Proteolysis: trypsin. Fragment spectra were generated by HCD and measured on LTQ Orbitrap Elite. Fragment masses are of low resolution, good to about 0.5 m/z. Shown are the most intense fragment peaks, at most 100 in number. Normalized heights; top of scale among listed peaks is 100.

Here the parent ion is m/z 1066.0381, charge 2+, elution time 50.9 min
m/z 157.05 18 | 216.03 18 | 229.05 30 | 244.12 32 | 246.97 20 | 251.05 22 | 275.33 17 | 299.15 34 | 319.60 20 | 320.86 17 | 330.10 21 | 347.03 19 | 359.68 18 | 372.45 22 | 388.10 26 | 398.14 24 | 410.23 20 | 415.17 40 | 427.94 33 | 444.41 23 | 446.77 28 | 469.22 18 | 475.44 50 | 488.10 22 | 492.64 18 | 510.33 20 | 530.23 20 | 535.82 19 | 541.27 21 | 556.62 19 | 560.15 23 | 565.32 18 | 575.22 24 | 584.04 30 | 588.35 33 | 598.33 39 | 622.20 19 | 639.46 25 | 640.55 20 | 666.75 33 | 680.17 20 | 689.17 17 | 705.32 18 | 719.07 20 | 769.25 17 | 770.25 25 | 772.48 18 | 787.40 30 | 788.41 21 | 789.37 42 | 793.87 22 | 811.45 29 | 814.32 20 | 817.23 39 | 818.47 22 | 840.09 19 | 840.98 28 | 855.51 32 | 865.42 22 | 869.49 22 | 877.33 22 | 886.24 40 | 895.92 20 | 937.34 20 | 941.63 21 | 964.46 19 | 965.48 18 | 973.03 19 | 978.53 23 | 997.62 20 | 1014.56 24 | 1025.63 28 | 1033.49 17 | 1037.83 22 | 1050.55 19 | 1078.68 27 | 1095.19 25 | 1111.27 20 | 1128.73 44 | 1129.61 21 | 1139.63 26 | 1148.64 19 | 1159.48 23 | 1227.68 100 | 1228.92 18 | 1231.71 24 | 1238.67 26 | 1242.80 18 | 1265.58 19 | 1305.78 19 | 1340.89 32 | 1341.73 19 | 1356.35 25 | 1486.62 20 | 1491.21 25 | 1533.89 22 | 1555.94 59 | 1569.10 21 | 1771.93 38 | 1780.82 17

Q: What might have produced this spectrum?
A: DMIDTGGTIVNGANALIEAGAK, probability 0.99

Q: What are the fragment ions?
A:
ion	m/z
b2-H2O	229.05
b2	246.97
y3	275.33
y5	475.44
y6	588.35
y8	772.48
y9-NH3	869.49
y11-NH3	997.62
y11	1014.56
y12	1128.73
y12 M+1	1129.61
y13	1227.68
y14	1340.89
y17	1555.94
y19	1771.93

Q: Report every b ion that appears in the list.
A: b2.